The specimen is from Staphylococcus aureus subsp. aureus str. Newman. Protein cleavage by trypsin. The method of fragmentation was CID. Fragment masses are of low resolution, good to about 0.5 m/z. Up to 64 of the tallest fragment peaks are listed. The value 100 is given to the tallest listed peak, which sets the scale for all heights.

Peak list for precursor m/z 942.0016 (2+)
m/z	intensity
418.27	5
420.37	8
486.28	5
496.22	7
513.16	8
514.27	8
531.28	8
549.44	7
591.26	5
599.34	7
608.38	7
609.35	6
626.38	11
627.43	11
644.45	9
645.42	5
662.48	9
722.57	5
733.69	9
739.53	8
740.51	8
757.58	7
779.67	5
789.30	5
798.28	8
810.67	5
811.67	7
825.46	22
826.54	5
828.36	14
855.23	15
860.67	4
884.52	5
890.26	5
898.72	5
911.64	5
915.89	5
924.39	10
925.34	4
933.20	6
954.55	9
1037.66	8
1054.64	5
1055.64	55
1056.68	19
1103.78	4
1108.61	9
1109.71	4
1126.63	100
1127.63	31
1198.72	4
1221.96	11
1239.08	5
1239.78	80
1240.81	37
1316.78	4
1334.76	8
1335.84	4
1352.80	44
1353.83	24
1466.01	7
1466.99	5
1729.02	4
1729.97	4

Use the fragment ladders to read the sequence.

In neutral form, the 2+ precursor at m/z 942.0016 has a mass of 1881.989 Da.

y ions: C-terminus first, starting mass water plus a proton (19.018):
y ion 420.37: +401.35 = a gap, left open
y ion 549.44: +129.07 = E
y ion 662.48: +113.04 = L/I
y ion 825.46: +162.98 = Y
y ion 954.55: +129.09 = E
y ion 1055.64: +101.09 = T
y ion 1126.63: +70.99 = A
y ion 1239.78: +113.15 = L/I
y ion 1352.80: +113.02 = L/I
y ion 1466.01: +113.21 = L/I
What is left from the last y ion to MH+: 416.99 = a gap, left open

b ions in order from the N-terminus, measured from a proton (1.007):
b ion 418.27: +417.26 = a gap, left open
b ion 531.28: +113.01 = L/I
b ion 757.58: +226.30 = a gap that may be E + P, or L/I + L/I (this step gives no order)
b ion 1334.76: +577.18 = a gap, left open
b ion 1729.02: +394.26 = a gap, left open
(MH+ - H2O) less the final b ion: 135.97 = a gap, left open

From b 1729.02, y 420.37 and the neutral mass: 265.39 = a gap that may be H + K/Q (this step gives no order)

That gives [417.26]LLLATEYLE[265.39][135.97]; these steps do not settle the rest. Mass does not tell L from I, so L stands for either.

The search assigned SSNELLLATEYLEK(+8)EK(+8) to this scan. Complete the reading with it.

- SSNE: calculated 417.150, observed 417.26
- K(+8)E: calculated 265.152, observed 265.39
- K(+8): calculated 136.109, observed 135.97
Calculated mass 1881.991 Da; observed 1881.989 Da.

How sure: 0.99
Identified fragments:
418.27	b4
420.37	y3
513.16	b5-H2O
514.27	b5-NH3
531.28	b5
549.44	y4
626.38	b6-H2O
644.45	b6 or y5-H2O
662.48	y5
733.69	y12(2+)
739.53	b7-H2O
740.51	b7-NH3
757.58	b7
798.28	y13(2+)
825.46	y6
826.54	y6 iso1
855.23	y14(2+)
898.72	y15(2+)
911.64	b9-H2O
933.20	prec-H2O(2+)
954.55	y7
1037.66	y8-H2O
1055.64	y8
1056.68	y8 iso1
1108.61	y9-H2O
1126.63	y9
1127.63	y9 iso1
1239.78	y10
1240.81	y10 iso1
1316.78	b12-H2O
1334.76	b12
1352.80	y11
1353.83	y11 iso1
1466.01	y12
1466.99	y12 iso1
1729.02	b15
1729.97	b15 iso1